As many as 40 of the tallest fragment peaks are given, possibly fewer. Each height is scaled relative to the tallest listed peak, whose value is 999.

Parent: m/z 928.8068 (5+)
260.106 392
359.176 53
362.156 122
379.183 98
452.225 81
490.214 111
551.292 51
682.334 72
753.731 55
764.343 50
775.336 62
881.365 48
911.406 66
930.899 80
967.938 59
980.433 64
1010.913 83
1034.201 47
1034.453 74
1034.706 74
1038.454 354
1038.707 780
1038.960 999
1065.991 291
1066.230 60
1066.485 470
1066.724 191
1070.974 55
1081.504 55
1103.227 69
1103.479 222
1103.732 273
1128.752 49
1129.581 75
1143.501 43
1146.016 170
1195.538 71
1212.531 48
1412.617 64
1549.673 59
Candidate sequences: {"MVMQPVMC(+57.02)VHC(+57.02)EKAPC(+57.02)EYVC(+57.02)PVNATVHSDEGLNDMVYNR": 0.90}
Formula: C193H303N55O62S8
Calculated monoisotopic mass: 4639.0013 Da
Error: -0.8 ppm
Explained intensity: 32%
Bonds covered: 14 of 38
Protein's organism: Myxococcus xanthus
Stretches of unproven order: M1-M3, P5-A14, P15-Y18, P21-V22, N23-V26, S28-E30, G31-L32, N33-D34, Y37-R39
Annotated peaks: 1066.485 = y19^2 isotope, 1065.991 = y19^2, 1146.016 = y20^2, 362.156 = b3, 490.214 = b4, 452.225 = y3, 682.334 = y5, 1195.538 = y21^2, 911.406 = y7, 1412.617 = y12, 980.433 = y25^3, 775.336 = y13^2, 1549.673 = y13, 967.938 = y17^2, 1081.504 = y9, 359.176 = internal VMQ, 551.292 = y4, 764.343 = y20^3

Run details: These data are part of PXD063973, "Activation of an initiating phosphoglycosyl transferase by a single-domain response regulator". Sample species: Myxococcus xanthus DK 1622. Recorded for this sample: strain: DK1622 background; material: cells. Cleavage enzyme: trypsin. The instrument in this experiment was Orbitrap Exploris 480; ions were fragmented by HCD.